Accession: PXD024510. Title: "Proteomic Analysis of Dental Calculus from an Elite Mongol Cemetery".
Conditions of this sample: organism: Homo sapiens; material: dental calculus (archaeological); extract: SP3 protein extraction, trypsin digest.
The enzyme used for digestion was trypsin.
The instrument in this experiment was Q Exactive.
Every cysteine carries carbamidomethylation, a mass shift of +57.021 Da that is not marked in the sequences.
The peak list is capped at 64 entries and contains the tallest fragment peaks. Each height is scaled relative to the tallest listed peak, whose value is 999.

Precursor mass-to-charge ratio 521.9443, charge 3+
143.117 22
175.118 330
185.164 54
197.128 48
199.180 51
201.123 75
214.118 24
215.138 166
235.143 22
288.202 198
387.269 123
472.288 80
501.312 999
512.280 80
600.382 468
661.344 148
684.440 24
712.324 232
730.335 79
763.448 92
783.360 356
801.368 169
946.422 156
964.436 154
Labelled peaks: 175.118 [y1] | 288.202 [y2] | 387.269 [y3] | 501.312 [y4] | 600.382 [y5] | 763.448 [y6] | 661.344 [y11^2] | 730.335 [b6] | 801.368 [b7] | 964.436 [b8] | 712.324 [b6-18] | 783.360 [b7-18] | 946.422 [b8-18] | 215.138 [a2] | 214.118 [int VN]
Rank 1: EITRDDAYVNVLR 0.99
Mods: none | Precursor mass error: +3.7 ppm | Intensity explained: 89% | Cleavages seen: 8 of 12 | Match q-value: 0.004 | Precursor neutral mass: 1562.811 Da | Order taken from the database: E1-I2, T3-D6